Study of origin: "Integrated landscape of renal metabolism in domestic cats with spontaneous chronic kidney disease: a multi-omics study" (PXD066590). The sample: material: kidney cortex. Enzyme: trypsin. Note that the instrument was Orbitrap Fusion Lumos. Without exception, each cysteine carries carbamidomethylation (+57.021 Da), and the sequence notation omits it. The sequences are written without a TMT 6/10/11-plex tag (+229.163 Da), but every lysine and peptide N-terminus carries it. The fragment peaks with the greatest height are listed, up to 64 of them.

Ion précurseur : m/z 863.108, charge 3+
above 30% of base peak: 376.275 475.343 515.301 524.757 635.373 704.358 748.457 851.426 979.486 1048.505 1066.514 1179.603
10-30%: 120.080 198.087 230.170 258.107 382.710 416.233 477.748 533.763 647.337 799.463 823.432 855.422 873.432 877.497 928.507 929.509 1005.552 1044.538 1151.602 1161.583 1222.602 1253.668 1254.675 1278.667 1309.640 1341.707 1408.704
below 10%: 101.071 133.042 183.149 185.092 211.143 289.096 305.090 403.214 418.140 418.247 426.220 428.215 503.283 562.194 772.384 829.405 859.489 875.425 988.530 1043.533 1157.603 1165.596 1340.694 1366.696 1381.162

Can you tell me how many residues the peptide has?
Peptide length = 19 residues.

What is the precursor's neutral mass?
Neutral mass = 3 × (m/z − 1.00728) = 2586.302 Da.

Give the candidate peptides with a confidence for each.
1) LCGSGFQSIVSGCQEICVK | 99%

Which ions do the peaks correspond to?
imm Q at 101.07, imm F at 120.08, imm C(cam) at 133.04, whole tag at 230.17, int(QE) at 258.11, int(CQ) at 289.10, int(CGS) at 305.09, y1 at 376.28, int(CQE) at 418.14, y2 at 475.34, b2 at 503.28, y3 at 635.37, b4 at 647.34, b5 at 704.36, y4 at 748.46, a6 at 823.43, b6 at 851.43, y5-H2O at 859.49, y5 at 877.50, b7 at 979.49, y6-NH3 at 988.53, y6 at 1005.55, b8-H2O at 1048.51, b8 at 1066.51, a9 at 1151.60, b9-H2O at 1161.58, y7 at 1165.60, b9 at 1179.60, y8 at 1222.60, b10 at 1278.67, y9 at 1309.64, y10 at 1408.70